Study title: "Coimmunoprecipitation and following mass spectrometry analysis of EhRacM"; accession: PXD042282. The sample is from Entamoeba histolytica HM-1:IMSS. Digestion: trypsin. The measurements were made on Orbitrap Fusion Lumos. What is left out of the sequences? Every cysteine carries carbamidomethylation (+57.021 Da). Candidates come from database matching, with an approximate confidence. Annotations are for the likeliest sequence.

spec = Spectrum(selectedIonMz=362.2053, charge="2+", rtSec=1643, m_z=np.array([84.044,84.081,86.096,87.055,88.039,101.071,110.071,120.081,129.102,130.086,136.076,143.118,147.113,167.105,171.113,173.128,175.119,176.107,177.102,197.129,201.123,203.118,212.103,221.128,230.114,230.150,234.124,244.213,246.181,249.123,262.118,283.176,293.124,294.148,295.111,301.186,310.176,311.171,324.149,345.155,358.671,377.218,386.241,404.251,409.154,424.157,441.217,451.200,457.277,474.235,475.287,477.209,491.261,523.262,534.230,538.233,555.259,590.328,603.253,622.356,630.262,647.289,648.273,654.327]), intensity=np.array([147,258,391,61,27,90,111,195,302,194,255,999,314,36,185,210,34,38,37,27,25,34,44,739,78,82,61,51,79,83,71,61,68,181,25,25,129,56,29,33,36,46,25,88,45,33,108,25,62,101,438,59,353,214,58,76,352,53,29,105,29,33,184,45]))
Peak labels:
y1: 147.113
y2: 246.181
y4: 404.251
y5: 475.287
y6: 622.356
b2: 249.123
y1-H2O: 129.102
y1-NH3: 130.086
y4-H2O: 386.241
y5-H2O: 457.277
a2: 221.128
int(AGT-H2O): 212.103
int(AGT): 230.114
immonium K-NH3: 84.081
immonium F: 120.081
Best match: TFAGTVK
Probability correct: 0.99
Modified residues: none
Chemical formula: C33H54N8O10
Mass error: -0.3 ppm
Explained intensity: 35%
Protein's organism: Entamoeba histolytica
Order not shown by the fragments: G4-T5